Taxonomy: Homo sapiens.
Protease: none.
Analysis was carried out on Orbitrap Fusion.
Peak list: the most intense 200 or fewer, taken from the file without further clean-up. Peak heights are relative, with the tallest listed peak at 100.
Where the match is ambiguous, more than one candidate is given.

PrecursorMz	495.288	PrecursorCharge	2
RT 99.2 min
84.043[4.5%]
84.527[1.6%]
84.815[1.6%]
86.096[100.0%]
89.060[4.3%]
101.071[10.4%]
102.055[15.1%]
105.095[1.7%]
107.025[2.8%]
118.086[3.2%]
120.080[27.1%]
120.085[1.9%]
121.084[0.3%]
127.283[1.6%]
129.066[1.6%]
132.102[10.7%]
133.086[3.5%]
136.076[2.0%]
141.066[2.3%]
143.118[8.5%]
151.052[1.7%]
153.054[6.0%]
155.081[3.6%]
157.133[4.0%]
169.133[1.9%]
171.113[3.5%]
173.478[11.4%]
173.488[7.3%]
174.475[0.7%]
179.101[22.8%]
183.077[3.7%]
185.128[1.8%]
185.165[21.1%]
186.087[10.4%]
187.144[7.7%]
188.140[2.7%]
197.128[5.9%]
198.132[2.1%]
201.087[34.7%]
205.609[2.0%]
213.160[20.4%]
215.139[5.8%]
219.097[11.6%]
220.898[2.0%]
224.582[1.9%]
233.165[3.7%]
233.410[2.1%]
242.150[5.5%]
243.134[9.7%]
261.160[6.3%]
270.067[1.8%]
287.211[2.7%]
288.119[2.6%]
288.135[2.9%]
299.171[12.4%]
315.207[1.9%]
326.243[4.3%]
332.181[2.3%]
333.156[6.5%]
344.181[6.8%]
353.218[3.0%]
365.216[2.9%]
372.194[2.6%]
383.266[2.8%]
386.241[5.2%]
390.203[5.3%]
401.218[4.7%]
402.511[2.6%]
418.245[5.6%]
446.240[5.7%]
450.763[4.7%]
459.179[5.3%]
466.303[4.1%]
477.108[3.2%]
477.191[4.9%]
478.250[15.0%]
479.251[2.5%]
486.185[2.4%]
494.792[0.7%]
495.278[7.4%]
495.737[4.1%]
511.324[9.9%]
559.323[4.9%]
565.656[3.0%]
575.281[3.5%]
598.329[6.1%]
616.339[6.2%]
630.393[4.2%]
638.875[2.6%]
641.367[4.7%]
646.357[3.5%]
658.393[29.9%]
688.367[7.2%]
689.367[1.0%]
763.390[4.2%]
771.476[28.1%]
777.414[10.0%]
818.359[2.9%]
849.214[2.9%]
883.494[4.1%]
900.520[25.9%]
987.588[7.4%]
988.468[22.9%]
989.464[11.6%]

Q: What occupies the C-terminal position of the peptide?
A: Alanine (A)

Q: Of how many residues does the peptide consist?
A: 9 amino acid residues.

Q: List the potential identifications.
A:
1. LVIGQFLEA [99%]

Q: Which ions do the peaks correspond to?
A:
Imm-L/I: 86.096
Imm-Q: 101.071
Imm-E: 102.055
Imm-F: 120.080
Imm-F isotope: 121.084
internal IG-CO: 143.118
internal IG: 171.113
a2+: 185.165
internal GQ: 186.087
y2-H2O+: 201.087
b2+: 213.160
internal LE-CO: 215.139
y2+: 219.097
internal FL-CO: 233.165
internal LE: 243.134
internal FL: 261.160
internal IGQ: 299.171
b3+: 326.243
y3+: 332.181
internal GQF: 333.156
internal FLE-H2O: 372.194
b4+: 383.266
internal FLE: 390.203
internal IGQF: 446.240
b5+: 511.324
a6+: 630.393
b6-NH3+: 641.367
b6+: 658.393
b7+: 771.476
y7+: 777.414
b8-NH3+: 883.494
b8+: 900.520

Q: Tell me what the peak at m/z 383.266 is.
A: m/z 383.266 corresponds to b4+, i.e. the first 4 residues (LVIG), charge 1+.

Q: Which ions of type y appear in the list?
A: y2, y3 and y7.

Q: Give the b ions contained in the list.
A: b2, b3, b4, b5, b6, b7 and b8.

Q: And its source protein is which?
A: 26S proteasome regulatory subunit 6B (PSMC4, P43686), residues 87 to 95.